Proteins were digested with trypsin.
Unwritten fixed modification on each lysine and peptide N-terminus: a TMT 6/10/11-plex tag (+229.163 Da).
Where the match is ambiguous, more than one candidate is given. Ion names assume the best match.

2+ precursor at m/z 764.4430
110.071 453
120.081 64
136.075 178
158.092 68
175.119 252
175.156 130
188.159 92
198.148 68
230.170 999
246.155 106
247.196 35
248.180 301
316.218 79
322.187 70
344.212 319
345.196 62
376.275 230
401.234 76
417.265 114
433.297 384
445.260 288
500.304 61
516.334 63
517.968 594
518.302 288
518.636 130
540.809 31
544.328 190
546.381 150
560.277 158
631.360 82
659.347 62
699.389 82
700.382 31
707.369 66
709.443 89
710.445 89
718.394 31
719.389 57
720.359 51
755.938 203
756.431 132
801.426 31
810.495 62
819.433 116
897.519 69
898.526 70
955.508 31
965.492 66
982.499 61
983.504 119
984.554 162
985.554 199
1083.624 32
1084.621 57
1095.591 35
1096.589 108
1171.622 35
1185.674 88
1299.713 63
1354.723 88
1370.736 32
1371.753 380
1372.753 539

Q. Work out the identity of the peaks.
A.
- 136.075: immonium Y
- 230.170: tag ion
- 316.218: a(1)
- 344.212: b(1)
- 376.275: y(1)
- 417.265: a(2)
- 433.297: y(2)
- 445.260: b(2)
- 516.334: a(3)
- 544.328: b(3)
- 546.381: y(3)
- 631.360: b(4)
- 700.382: b(5)-H2O
- 709.443: y(4)
- 718.394: b(5)
- 801.426: b(6)-H2O
- 810.495: y(5)
- 819.433: b(6)
- 897.519: y(6)
- 898.526: y(6) iso1
- 982.499: b(7)
- 984.554: y(7)
- 985.554: y(7) iso1
- 1083.624: y(8)
- 1095.591: b(8)

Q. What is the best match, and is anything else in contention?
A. NTVSSTYIGK [99%]

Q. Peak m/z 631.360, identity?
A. m/z 631.360 is assigned as b(4), that is, the first 4 residues (NTVS), charge 1+.